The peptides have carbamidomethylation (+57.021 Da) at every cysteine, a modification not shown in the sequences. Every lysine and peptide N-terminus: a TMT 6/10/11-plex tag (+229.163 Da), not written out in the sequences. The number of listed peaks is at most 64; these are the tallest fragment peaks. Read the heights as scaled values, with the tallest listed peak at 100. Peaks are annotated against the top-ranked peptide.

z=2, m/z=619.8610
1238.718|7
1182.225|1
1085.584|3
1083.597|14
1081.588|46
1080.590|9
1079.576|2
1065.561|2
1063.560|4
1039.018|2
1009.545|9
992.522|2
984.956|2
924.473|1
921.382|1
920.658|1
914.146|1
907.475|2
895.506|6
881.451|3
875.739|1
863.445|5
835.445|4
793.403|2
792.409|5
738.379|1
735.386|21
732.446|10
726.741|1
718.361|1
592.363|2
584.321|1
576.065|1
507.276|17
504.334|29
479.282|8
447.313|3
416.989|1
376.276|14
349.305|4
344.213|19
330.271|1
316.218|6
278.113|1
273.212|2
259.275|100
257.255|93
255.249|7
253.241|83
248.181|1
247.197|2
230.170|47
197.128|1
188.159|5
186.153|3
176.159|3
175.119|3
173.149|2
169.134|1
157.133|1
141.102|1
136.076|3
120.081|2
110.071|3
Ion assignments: y1 +K = 376.276, y2 +A = 447.313, y3 +G = 504.334, y5 +IN[+0.9840] = 732.446, y6 +Y = 895.506, b1 +N = 344.213, b2 +Y = 507.276, b4 +IN[+0.9840] = 735.386, b5 +G = 792.409, b6 +A = 863.445, b4-NH3 = 718.361, a1 = 316.218, a2 = 479.282, a3 = 592.363, a6 = 835.445, p = 1238.718, imm(Y) = 136.076, whole tag = 230.170
Peptide matches: {"NYIN[+0.9840]GAK": "98%"}
Modified residues: deamidation on N4; Matched intensity: 32%; Bond coverage: 5 of 6; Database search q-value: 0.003; Protein match: Cytosolic nonspecific dipeptidase (MGAL_10B057153, A0A8B6GU63); Neutral mass: 1237.707 Da; Residues whose order the peaks leave open: I3-N4

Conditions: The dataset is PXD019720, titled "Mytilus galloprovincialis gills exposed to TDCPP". The specimen is from Mytilus galloprovincialis. Sample details: run type: fraction series; material: gills; mixed conditions: control, solvent control (acetone) and TDCPP 10 µg/L at 7 and 28 days; extract: high pH reversed-phase peptide fraction; fraction: fraction 4. Protease: trypsin. Spectra from LTQ Orbitrap Elite.